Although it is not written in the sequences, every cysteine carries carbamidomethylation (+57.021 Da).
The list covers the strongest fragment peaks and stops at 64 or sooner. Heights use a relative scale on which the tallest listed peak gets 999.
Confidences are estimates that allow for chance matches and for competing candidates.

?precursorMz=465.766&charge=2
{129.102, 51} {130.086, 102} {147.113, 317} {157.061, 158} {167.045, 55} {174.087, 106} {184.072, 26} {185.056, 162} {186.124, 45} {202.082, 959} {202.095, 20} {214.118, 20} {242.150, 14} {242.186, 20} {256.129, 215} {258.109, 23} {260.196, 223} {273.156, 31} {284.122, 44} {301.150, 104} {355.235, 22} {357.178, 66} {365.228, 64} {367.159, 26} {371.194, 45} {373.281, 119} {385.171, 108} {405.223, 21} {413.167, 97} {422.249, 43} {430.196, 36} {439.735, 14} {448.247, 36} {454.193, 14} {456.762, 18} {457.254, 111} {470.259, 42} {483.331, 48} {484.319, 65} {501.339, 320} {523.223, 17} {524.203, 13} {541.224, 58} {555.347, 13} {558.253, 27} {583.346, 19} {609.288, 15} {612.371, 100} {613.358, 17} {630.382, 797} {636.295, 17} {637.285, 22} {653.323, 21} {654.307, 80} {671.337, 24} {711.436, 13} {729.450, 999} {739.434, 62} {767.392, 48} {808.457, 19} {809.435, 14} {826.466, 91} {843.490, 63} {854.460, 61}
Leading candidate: SNVEQILK - 0.99
Chemical formula: C40H71N11O14 | Calculated mass: 929.5182 Da | Explained intensity: 85% | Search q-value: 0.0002 | From protein: Large ribosomal subunit protein uL1B (rpl101, O74836) | Position in protein: 11-18 | Taxon: Schizosaccharomyces pombe | Measured neutral mass: 929.517 Da | Stretches of unproven order: none
Marked peaks:
{129.102, 51}[y1-H2O] {130.086, 102}[y1-NH3] {147.113, 317}[y1] {157.061, 158}[none] {167.045, 55}[none] {174.087, 106}[a2] {184.072, 26}[b2-H2O] {185.056, 162}[b2-NH3] {186.124, 45}[internal NV-CO] {202.082, 959}[b2] {202.095, 20}[none] {214.118, 20}[internal NV] {242.150, 14}[internal QI] {242.186, 20}[y2-H2O] {256.129, 215}[none] {258.109, 23}[internal EQ] {260.196, 223}[y2] {273.156, 31}[a3] {284.122, 44}[b3-NH3] {301.150, 104}[b3] {355.235, 22}[internal QIL] {357.178, 66}[internal VEQ] {365.228, 64}[y6^2] {367.159, 26}[none] {371.194, 45}[internal EQI] {373.281, 119}[y3] {385.171, 108}[none] {405.223, 21}[none] {413.167, 97}[b4-NH3] {422.249, 43}[y7^2] {430.196, 36}[b4] {439.735, 14}[none] {448.247, 36}[none] {454.193, 14}[none] {456.762, 18}[p-H2O^2] {457.254, 111}[p-NH3^2] {470.259, 42}[internal VEQI] {483.331, 48}[y4-H2O] {484.319, 65}[none] {501.339, 320}[y4] {523.223, 17}[none] {524.203, 13}[none] {541.224, 58}[b5-NH3] {555.347, 13}[none] {558.253, 27}[b5] {583.346, 19}[none] {609.288, 15}[none] {612.371, 100}[y5-H2O] {613.358, 17}[y5-NH3] {630.382, 797}[y5] {636.295, 17}[none] {637.285, 22}[none] {653.323, 21}[b6-H2O] {654.307, 80}[b6-NH3] {671.337, 24}[b6] {711.436, 13}[y6-H2O] {729.450, 999}[y6] {739.434, 62}[none] {767.392, 48}[b7-NH3] {808.457, 19}[none] {809.435, 14}[none] {826.466, 91}[y7-NH3] {843.490, 63}[y7] {854.460, 61}[none]

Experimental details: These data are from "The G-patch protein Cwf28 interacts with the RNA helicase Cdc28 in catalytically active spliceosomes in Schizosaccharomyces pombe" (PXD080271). The sample was prepared from Schizosaccharomyces pombe. Conditions of this sample: strain: h- cwf28-TAP::KanMX4; genotype: Cwf28 C-terminally TAP-tagged; material: tandem affinity purification eluate from cells; treatment: bait: Cwf28-TAP; medium: YE + 5S, 32 °C; extract: tandem affinity purification, tryptic digest. Proteins were digested with trypsin. For these measurements the instrument was LTQ Orbitrap Elite and fragmentation was done by HCD.